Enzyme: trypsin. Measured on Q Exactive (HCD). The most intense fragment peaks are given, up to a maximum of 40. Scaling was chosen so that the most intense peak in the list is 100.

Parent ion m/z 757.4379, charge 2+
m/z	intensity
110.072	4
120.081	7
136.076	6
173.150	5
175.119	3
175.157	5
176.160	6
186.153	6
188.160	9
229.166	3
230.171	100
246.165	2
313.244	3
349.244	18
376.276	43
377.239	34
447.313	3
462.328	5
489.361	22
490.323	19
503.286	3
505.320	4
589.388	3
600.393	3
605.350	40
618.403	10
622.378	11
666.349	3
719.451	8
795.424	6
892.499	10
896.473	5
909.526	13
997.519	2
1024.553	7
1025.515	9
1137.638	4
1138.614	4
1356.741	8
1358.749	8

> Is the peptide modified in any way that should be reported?
Yes, a TMT 6/10/11-plex tag on the N-terminus, oxidation to kynurenine on W4 and a TMT 6/10/11-plex tag on K8.

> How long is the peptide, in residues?
It has 8 residues.

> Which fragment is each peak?
* 376.276 = y1
* 489.361 = y2
* 618.403 = y3
* 719.451 = y4
* 909.526 = y5
* 1024.553 = y6
* 1137.638 = y7
* 377.239 = b1
* 490.323 = b2
* 605.350 = b3
* 795.424 = b4
* 896.473 = b5
* 1025.515 = b6
* 600.393 = y3-H2O
* 892.499 = y5-NH3
* 349.244 = a1
* 462.328 = a2
* 997.519 = a6
* 120.081 = Imm-F
* 230.171 = tag ion

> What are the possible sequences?
[+229.1629]-FLDW[+3.9949]TELK[+229.1629] [90%]

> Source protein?
Supervillin (Svil, Q8K4L3), residues 1635 to 1642.

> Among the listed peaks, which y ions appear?
y1, y2, y3, y4, y5, y6 and y7.